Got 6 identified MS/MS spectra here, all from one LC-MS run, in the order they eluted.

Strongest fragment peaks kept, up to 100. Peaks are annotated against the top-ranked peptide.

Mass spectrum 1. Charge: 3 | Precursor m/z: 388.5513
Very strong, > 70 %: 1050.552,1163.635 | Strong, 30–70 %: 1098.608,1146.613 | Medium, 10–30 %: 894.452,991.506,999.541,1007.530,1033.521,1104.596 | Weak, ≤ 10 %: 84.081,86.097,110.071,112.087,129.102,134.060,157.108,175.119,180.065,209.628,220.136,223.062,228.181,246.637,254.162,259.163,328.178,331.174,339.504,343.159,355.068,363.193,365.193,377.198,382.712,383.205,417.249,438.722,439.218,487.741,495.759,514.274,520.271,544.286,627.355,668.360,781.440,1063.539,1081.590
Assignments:
417.249: y3 +ERL
781.440: y6 +HAR
1007.530: y8 +PE
254.162: b2 +RP
383.205: b3 +E
520.271: b4 +H
438.722: b7^2+ +ARE
627.355: y5-NH3
382.712: y6-NH3^2+
495.759: y8-NH3^2+
365.193: b3-H2O
86.097: imm(L/I)
110.071: imm(H)
112.087: imm(R-NH3)
Candidates:
  RPEHARERL	0.90
Cleavages seen: 6 of 8
Protein: Protein farnesyltransferase subunit beta (FNTB, P49356)

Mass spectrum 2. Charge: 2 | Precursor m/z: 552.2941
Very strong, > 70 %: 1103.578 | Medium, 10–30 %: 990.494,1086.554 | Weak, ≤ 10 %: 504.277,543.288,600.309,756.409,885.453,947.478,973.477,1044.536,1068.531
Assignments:
504.277: y4
947.478: y8
600.309: b5
756.409: b6 +R
885.453: b7 +E
543.288: p-H2O^2+
1103.578: p
Candidates:
  RAEKDRESL	0.90
Cleavages seen: 4 of 8
Protein: Eukaryotic translation initiation factor 3 subunit A (EIF3A, Q14152)

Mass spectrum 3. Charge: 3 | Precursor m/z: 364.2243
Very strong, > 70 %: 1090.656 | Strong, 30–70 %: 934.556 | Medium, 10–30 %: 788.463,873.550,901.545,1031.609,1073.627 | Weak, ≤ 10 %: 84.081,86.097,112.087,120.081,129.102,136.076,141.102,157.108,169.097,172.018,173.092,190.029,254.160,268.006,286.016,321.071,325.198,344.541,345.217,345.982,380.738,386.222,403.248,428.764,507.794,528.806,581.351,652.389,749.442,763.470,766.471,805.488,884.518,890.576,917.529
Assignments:
173.092: y2 +PG
766.471: y7
934.556: y9 +PA
254.160: b2 +RP
325.198: b3 +A
805.488: b7
403.248: b7^2+
581.351: y5-NH3
652.389: y6-NH3
749.442: y7-NH3
917.529: y9-NH3
788.463: b7-NH3
901.545: b8-NH3
1090.656: p
86.097: imm(L/I)
112.087: imm(R-NH3)
Candidates:
  RPAPARRLPG	0.99
Cleavages seen: 5 of 9
Protein: Matrilin-3 (MATN3, O15232)

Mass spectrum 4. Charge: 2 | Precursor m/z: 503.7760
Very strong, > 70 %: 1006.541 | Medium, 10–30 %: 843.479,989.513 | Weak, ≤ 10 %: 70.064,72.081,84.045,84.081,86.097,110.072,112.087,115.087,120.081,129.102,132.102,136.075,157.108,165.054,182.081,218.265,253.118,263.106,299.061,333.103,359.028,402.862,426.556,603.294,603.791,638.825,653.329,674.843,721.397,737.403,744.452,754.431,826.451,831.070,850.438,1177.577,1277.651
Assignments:
182.081: y1 +Y
253.118: y2 +A
721.397: y7
850.438: y8 +E
754.431: b7
737.403: b7-NH3
1006.541: p
84.045: imm(E-H2O)
86.097: imm(L/I)
112.087: imm(R-NH3)
136.075: imm(Y)
Candidates:
  REALAGRAY	0.90
Cleavages seen: 4 of 8
Protein: GRIP and coiled-coil domain-containing protein 1 (GCC1, Q96CN9)

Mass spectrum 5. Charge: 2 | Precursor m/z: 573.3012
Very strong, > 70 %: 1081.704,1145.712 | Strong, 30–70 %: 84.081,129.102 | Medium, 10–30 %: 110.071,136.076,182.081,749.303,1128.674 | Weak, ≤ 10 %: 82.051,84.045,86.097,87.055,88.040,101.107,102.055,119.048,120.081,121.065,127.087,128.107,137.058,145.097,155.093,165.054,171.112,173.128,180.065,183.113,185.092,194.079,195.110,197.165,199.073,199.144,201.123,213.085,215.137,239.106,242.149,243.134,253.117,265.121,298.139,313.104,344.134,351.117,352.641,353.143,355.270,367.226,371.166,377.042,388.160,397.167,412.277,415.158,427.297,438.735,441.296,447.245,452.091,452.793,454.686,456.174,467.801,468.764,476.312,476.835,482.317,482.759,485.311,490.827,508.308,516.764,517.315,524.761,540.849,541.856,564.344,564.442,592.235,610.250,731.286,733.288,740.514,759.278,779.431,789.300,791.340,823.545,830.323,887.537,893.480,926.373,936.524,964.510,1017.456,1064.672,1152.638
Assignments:
182.081: y1 +Y
253.117: y2 +A
791.340: y7
355.270: b3 +KII
779.431: b7
893.480: b8 +N
447.245: b8^2+
964.510: b9 +A
482.759: b9^2+
438.735: b8-NH3^2+
101.107: a1
936.524: a9
84.045: imm(E-H2O)
84.081: imm(K-NH3)
86.097: imm(L/I)
87.055: imm(N)
102.055: imm(E)
110.071: imm(H)
136.076: imm(Y)
Candidates:
  KIIHTGENAY	0.90
Cleavages seen: 4 of 9
Protein: Zinc finger protein 724 (ZNF724, A8MTY0)

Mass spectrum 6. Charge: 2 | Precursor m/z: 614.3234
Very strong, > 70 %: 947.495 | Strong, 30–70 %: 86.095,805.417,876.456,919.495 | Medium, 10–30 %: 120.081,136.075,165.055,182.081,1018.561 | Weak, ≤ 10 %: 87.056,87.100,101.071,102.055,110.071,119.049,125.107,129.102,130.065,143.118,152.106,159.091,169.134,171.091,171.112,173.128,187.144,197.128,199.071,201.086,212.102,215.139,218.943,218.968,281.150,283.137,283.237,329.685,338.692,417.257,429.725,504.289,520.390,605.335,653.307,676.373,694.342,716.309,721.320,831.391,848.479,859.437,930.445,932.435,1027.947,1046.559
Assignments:
182.081: y1 +Y
281.150: y2 +V
417.257: b3 +RLF
504.289: b4 +S
605.335: b5 +T
676.373: b6 +A
338.692: b6^2+
805.417: b7 +E
876.456: b8 +A
947.495: b9 +A
1046.559: b10 +V
329.685: b6-H2O^2+
859.437: b8-NH3
429.725: b8-H2O^2+
919.495: a9
1018.561: a10
143.118: internal AV-CO
171.112: internal AV
201.086: internal AE
86.095: imm(L/I)
102.055: imm(E)
120.081: imm(F)
136.075: imm(Y)
Candidates:
  RLFSTAEAAVY	0.99
Cleavages seen: 8 of 10
Protein: Cyclin-G-associated kinase (GAK, O14976)

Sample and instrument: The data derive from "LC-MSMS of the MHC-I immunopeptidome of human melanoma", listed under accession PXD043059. The material is from Homo sapiens. Recorded for this sample: extract: MHC class I immunoprecipitated peptides. Protease digestion: not performed. Which instrument? orbitrap.